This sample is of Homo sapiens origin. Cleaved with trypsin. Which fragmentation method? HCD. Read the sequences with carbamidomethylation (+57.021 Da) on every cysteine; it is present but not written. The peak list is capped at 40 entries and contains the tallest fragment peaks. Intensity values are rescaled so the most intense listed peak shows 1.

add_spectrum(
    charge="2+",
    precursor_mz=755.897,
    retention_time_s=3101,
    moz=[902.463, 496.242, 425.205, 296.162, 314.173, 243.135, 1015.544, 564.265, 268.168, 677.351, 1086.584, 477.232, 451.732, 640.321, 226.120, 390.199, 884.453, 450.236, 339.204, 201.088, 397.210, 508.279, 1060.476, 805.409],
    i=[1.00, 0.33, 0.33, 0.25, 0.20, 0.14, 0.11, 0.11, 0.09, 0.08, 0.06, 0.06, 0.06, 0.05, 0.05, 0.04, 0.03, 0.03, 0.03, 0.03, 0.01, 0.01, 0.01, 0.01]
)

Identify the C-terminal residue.
Lysine (K)

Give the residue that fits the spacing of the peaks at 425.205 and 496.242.
Delta = 71.037; match: alanine (A) (residue mass 71.037).

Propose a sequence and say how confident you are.
(-17.03)-QALEALPQLSSGADK
Chance of being right: 99%

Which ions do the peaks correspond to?
902.463 [y9+], 496.242 [b5+], 425.205 [b4+], 296.162 [b3+], 314.173 [internal-ALE], 243.135 [internal-LE], 1015.544 [y10+], 564.265 [y6+], 268.168 [a3+], 677.351 [y7+], 1086.584 [y11+], 477.232 [y5+], 451.732 [y9++], 226.120 [internal-PQ], 390.199 [y4+], 884.453 [y9-H2O+], 339.204 [internal-LPQ], 201.088 [internal-EA], 397.210 [a4+], 508.279 [y10++], 805.409 [y8+]

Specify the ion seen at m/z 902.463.
Assignment for m/z 902.463: y9+, i.e. the last 9 residues (PQLSSGADK), charge 1+.

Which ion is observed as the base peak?
m/z 902.463 is assigned as y9+, that is, the last 9 residues (PQLSSGADK), charge 1+.

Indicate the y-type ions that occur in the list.
y4, y5, y6, y7, y8, y9, y10 and y11.